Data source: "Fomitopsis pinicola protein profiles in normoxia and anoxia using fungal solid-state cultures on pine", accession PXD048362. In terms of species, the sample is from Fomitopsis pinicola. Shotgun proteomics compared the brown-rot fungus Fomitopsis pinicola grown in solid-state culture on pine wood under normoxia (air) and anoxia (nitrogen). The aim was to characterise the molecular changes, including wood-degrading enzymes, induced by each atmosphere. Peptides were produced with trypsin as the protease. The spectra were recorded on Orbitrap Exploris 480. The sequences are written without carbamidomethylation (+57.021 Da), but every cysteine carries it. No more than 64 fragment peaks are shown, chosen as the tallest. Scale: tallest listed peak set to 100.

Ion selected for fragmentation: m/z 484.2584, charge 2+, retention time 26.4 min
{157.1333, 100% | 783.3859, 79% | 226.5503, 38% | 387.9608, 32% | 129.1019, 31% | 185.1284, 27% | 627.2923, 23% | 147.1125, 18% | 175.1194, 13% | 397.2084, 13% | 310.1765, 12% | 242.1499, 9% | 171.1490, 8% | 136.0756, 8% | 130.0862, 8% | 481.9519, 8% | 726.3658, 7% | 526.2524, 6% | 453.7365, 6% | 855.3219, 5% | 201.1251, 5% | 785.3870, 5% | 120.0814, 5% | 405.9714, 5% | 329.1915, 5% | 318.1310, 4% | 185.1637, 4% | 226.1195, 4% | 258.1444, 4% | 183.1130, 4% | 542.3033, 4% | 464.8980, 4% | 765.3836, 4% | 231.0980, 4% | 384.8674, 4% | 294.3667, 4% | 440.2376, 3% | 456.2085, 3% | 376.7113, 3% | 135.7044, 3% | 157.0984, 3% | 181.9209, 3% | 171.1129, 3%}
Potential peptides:
1. ALGVTESYK: 0.99
Modifications: none | Calculated monoisotopic mass: 966.5022 Da | Error: +0.0 ppm | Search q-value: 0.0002 | Protein: CCT-beta (FOMPIDRAFT_1169112, S8EZH2)
Peak assignments: 129.1019 = y_1-H2O; 130.0862 = y_1-NH3; 136.0756 = imm. Y; 147.1125 = y_1; 157.0984 = int(GV); 157.1333 = a_2; 171.1129 = int(LG); 183.1130 = int(VT-H2O); 185.1284 = b_2; 201.1251 = int(VT); 231.0980 = int(TE); 242.1499 = b_3; 258.1444 = int(GVT); 310.1765 = y_2; 318.1310 = int(TES); 397.2084 = y_3; 526.2524 = y_4; 627.2923 = y_5; 726.3658 = y_6; 765.3836 = y_7-H2O; 783.3859 = y_7